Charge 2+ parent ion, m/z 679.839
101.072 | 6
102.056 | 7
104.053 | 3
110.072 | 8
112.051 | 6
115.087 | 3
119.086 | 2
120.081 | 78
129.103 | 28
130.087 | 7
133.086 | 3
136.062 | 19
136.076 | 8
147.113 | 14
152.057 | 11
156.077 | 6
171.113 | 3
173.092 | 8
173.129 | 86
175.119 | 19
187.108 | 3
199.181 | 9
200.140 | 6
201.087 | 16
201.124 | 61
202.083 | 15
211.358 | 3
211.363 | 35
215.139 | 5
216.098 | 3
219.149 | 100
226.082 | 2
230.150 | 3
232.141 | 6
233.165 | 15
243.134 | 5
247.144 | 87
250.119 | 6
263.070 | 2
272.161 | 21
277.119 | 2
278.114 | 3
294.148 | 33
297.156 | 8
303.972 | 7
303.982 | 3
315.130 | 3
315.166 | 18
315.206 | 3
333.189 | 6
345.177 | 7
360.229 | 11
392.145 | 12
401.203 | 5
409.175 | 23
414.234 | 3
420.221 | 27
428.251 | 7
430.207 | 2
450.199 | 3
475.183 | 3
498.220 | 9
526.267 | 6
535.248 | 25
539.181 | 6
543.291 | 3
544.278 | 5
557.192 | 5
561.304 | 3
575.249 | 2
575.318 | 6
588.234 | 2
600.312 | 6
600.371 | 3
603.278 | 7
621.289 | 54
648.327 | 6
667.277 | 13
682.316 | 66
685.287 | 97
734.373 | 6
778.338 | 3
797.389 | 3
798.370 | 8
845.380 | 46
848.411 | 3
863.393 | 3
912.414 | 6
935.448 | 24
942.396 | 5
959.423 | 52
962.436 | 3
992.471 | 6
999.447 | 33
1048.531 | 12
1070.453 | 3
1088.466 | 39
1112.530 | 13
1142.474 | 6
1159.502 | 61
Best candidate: VFISNIP[+15.9949]YDM[+15.9949]K, low
Neutral mass: 1357.663 Da
Interpreted peaks:
mz,ion
219.15,a2
685.29,y5
247.14,b2
120.08,immonium F
621.29,y5-CH4SO
999.45,y8
294.15,y2
129.10,y1-H2O
935.45,y8-CH4SO
409.18,y3
315.17,internal ISN
147.11,y1
1112.53,y9
667.28,y5-H2O
1048.53,y9-CH4SO
392.15,y3-NH3
360.23,b3
798.37,y6
136.08,immonium Y
297.16,internal ISN-H2O
428.25,internal ISNI
345.18,y3-CH4SO
130.09,y1-NH3
912.41,y7
539.18,internal P[+15.9949]YDM[+15.9949]
734.37,y6-CH4SO
544.28,b5-NH3
230.15,y2-CH4SO
561.30,b5
848.41,y7-CH4SO
104.05,immonium M
543.29,b5-H2O
277.12,y2-NH3

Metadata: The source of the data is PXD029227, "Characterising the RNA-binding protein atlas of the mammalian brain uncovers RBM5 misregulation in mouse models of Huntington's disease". This one is from Mus musculus. The enzyme used for digestion was trypsin. Ion dissociation was performed by HCD.